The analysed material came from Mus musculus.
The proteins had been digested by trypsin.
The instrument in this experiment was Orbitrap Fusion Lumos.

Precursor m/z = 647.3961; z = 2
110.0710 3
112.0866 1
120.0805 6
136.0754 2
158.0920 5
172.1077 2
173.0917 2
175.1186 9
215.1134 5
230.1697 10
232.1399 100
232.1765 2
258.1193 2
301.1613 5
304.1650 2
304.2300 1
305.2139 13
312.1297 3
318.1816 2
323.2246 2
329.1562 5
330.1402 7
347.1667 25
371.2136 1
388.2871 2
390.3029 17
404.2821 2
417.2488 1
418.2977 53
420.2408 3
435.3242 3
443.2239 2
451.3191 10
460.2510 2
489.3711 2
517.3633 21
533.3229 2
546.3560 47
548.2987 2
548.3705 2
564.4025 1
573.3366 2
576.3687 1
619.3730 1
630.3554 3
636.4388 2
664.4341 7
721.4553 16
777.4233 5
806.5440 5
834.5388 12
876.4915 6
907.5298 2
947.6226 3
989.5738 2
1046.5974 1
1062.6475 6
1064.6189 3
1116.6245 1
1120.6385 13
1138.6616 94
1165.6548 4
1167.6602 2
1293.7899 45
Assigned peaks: {"y1 +R": 175.1186, "y2 +G": 232.1399, "y3 +N[Deamidated]": 347.1667, "y4 +L": 460.2510, "y5 +L": 573.3366, "y6 +G": 630.3554, "y7 +F": 777.4233, "y8 +V": 876.4915, "b1 +[TMTpro]-L": 418.2977, "b2 +V": 517.3633, "b3 +F": 664.4341, "b4 +G": 721.4553, "b5 +L": 834.5388, "b6 +L": 947.6226, "b7 +N[Deamidated]": 1062.6475, "y1-NH3": 158.0920, "y2-NH3": 215.1134, "y3-H2O": 329.1562, "y3-NH3": 330.1402, "y4-NH3": 443.2239, "a1": 390.3029, "a2": 489.3711, "a3": 636.4388, "a5": 806.5440, "p": 1293.7899, "int VFG": 304.1650, "int FGL": 318.1816, "int VFGL": 417.2488, "imm R-NH3": 112.0866, "imm F": 120.0805, "whole tag": 305.2139}
First choice: [TMTpro]-LVFGLLN[Deamidated]GR
Conf.: very strong, 99%
PTMs: a TMTpro tag on the N-terminus and deamidation on N7
Elemental formula: C54[13C]7H101N13[15N]2O15
Error: -0.1 ppm
Share of listed intensity explained: 63%
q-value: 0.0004